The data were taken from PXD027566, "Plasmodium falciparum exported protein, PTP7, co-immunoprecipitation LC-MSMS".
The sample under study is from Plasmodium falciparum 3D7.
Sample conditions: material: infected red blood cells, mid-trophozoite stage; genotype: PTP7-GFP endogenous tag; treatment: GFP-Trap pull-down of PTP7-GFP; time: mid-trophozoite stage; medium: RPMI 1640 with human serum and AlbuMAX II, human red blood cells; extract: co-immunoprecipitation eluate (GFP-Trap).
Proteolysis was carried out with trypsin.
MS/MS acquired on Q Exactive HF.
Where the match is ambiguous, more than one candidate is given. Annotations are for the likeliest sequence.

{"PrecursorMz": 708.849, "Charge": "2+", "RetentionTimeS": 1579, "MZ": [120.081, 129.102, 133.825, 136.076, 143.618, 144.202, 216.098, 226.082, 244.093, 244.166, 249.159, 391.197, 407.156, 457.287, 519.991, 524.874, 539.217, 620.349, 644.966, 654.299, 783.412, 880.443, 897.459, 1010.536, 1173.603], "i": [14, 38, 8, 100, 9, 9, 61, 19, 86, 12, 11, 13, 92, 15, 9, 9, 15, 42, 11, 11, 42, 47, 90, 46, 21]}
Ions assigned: y2 244.166, y4 457.287, y5 620.349, y6 783.412, y7 897.459, y8 1010.536, y9 1173.603, b2 244.093, b3 407.156, y1-H2O 129.102, b2-H2O 226.082, a2 216.098, int(YLN) 391.197, imm Y 136.076
Hits:
  NEYLNYYGRPK 99%
Theoretical neutral mass: 1415.6834 Da; Explained intensity: 82%; Protein match: Exported lipase 2 (PF3D7_1001600, Q8IK20); Species: Plasmodium falciparum; Order not shown by the fragments: N1-E2, G8-R9, P10-K11